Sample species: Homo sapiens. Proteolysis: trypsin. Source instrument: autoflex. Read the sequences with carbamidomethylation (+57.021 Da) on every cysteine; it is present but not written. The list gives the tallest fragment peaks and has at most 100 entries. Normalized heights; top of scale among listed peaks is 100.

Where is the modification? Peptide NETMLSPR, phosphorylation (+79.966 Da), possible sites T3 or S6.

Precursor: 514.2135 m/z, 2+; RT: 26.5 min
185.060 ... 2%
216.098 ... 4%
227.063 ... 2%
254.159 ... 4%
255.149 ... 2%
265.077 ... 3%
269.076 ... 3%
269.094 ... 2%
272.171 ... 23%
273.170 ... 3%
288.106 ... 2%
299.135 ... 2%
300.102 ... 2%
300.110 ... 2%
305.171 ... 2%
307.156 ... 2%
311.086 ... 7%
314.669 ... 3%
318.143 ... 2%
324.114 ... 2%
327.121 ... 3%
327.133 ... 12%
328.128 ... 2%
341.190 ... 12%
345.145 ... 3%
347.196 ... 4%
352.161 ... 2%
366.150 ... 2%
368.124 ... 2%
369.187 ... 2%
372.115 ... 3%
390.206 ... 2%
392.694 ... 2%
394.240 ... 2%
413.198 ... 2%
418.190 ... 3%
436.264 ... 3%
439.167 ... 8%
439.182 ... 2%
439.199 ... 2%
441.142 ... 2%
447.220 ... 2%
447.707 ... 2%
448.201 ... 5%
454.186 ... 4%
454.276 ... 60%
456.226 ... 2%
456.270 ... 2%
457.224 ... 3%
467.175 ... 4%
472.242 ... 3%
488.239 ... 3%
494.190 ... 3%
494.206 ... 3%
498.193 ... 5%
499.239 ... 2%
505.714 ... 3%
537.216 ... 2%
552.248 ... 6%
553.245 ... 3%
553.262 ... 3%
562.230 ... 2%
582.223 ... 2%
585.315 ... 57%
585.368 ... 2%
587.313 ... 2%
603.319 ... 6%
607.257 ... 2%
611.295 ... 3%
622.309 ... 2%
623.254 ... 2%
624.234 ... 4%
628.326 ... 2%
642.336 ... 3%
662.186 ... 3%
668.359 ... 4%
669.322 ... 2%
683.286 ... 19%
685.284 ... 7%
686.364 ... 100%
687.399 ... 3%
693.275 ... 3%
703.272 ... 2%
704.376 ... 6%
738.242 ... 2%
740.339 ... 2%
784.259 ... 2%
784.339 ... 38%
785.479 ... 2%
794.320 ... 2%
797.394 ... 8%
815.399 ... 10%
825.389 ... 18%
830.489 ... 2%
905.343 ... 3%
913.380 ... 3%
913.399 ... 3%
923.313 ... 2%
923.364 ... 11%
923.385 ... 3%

NETMLS[Phospho]PR, with S6 as the site. A modification at S6 accounts for y3 at 439.167, y4 at 552.248 and y5 at 683.286, whereas one at T3 does not.

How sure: 0.99
Marked peaks: 216.098 is a2, 227.063 is b2-17, 254.159 is y2-18, 255.149 is y2-17, 272.171 is y2, 327.133 is b3-18, 341.190 is y3-98, 345.145 is b3, 439.167 is y3, 454.276 is y4-98, 552.248 is y4, 585.315 is y5-98, 683.286 is y5, 686.364 is y6-98, 738.242 is b6-18, 784.339 is y6, 815.399 is y7-98, 913.380 is y7